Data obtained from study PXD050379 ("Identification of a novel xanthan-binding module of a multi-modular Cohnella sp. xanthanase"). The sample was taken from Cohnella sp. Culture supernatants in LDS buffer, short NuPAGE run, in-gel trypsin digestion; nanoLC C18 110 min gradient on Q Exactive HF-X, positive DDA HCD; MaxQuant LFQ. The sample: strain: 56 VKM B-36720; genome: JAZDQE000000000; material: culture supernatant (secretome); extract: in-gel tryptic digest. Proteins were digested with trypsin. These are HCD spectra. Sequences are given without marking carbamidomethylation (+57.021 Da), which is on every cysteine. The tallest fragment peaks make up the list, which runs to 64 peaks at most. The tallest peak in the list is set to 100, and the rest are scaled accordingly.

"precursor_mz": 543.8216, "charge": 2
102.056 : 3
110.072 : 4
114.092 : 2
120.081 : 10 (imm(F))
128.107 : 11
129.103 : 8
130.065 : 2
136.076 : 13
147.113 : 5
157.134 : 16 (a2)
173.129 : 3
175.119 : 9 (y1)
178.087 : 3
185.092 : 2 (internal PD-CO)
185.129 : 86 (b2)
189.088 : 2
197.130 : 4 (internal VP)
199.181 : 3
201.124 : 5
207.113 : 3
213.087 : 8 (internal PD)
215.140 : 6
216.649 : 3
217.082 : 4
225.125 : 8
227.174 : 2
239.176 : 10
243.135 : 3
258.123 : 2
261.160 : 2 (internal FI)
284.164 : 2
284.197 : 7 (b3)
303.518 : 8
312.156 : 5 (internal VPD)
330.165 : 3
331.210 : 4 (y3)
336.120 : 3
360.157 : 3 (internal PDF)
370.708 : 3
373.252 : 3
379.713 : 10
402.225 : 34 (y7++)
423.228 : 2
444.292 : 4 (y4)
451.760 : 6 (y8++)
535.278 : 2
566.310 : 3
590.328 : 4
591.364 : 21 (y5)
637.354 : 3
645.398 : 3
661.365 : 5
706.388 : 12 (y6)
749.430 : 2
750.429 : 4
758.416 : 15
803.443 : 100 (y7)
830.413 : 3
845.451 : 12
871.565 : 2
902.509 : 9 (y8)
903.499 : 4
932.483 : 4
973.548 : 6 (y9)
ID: IAVPDFIGVR
Assignment confidence: firm
Competing matches: none
PTMs: none
Molecular formula: C51H83N13O13
Monoisotopic mass: 1085.6233 Da
Error: +4.9 ppm
Share of listed intensity explained: 63%
Bond coverage: 8 of 9
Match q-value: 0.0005
Protein match: Cell division protein FtsA (ftsA, A0ABT6TKV4)
Position in protein: 348-357
Precursor neutral mass: 1085.629 Da
Order taken from the database: G8-V9